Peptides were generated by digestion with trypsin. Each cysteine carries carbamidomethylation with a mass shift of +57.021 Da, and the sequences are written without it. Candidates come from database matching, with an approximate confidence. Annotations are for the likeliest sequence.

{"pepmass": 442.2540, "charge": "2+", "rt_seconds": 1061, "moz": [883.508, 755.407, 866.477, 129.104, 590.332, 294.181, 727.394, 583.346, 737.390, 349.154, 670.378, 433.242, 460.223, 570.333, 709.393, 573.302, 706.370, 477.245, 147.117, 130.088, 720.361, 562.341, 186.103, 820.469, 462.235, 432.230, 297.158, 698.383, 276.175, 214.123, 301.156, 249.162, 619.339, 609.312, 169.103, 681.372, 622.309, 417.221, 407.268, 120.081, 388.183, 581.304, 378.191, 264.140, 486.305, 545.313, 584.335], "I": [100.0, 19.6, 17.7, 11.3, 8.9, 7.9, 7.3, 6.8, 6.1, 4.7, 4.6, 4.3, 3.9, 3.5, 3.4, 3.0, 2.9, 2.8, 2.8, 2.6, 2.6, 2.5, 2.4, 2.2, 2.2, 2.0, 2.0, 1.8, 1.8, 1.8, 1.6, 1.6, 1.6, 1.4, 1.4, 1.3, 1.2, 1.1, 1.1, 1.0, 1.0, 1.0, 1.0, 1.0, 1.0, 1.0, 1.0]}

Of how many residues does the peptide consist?
7 amino acid residues.

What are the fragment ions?
294.181 → y2 +FK
407.268 → y3 +I
570.333 → y4 +Y
698.383 → y5 +Q
755.407 → y6 +G
477.245 → b4
590.332 → b5 +I
737.390 → b6 +F
130.088 → y1-NH3
681.372 → y5-NH3
297.158 → b3-NH3
460.223 → b4-NH3
573.302 → b5-NH3
720.361 → b6-NH3
433.242 → precursor-H2O(2+)
883.508 → precursor
462.235 → internal-GQYI
120.081 → F immonium

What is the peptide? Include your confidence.
* KGQYIFK	0.99